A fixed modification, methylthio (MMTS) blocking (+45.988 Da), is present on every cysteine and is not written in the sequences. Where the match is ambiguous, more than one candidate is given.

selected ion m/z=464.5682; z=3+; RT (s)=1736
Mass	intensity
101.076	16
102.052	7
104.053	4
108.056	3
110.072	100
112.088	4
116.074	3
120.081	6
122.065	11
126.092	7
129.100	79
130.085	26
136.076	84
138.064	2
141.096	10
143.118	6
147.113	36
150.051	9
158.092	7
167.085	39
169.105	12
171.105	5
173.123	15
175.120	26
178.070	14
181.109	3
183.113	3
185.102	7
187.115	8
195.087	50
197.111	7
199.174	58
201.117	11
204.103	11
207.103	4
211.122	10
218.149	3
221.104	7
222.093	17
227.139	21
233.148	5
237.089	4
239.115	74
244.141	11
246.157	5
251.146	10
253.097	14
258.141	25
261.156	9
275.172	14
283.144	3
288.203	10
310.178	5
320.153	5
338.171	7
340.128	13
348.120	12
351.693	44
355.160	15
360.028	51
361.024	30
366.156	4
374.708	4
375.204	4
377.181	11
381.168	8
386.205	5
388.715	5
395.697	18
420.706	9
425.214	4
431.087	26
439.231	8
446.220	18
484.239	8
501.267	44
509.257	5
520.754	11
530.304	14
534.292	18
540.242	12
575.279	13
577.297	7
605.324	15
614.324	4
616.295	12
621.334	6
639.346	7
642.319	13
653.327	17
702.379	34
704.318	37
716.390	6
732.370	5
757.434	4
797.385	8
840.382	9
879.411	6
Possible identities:
#1 THLSLSHDPEQK	99%
PTMs: none | Chemical formula: C59H94N18O21 | Bond coverage: 9 of 11 | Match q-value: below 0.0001 | Neutral mass: 1390.683 Da | Residues the ladder does not order: T1-H2, P9-E10
Peak assignments:
| m/z | ion |
|---|---|
| 110.072 | H immonium |
| 130.085 | y_1-NH3+ |
| 147.113 | y_1+ |
| 211.122 | a_2+ |
| 221.104 | b_2-H2O+ |
| 239.115 | b_2+ |
| 275.172 | y_2+ |
| 355.160 | PEQ internal |
| 377.181 | y_6++ |
| 386.205 | y_3-H2O+ |
| 425.214 | SLSH internal |
| 439.231 | b_4+ |
| 446.220 | b_8++ |
| 484.239 | y_4-NH3+ |
| 501.267 | y_4+ |
| 520.754 | y_9++ |
| 577.297 | y_10++ |
| 616.295 | y_5+ |
| 621.334 | b_6-H2O+ |
| 639.346 | b_6+ |
| 840.382 | y_7+ |

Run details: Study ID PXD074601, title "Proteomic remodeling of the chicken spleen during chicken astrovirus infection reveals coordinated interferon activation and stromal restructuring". Species of origin: Gallus gallus. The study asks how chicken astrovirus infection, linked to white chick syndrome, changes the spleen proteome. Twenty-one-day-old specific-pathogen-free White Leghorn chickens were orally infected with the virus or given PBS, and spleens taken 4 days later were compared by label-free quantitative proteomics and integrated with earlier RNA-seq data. Spleen homogenized in SDS buffer, FASP digestion with trypsin/LysC after TCEP reduction and MMTS alkylation; nanoAcquity UPLC RP-18 160 min gradient, Q Exactive, data-dependent top-12 MS/MS, label-free quantification. The sample: strain: specific-pathogen-free White Leghorn; material: spleen; time: 4 days post-infection. Digest: trypsin. Data acquired on Q Exactive.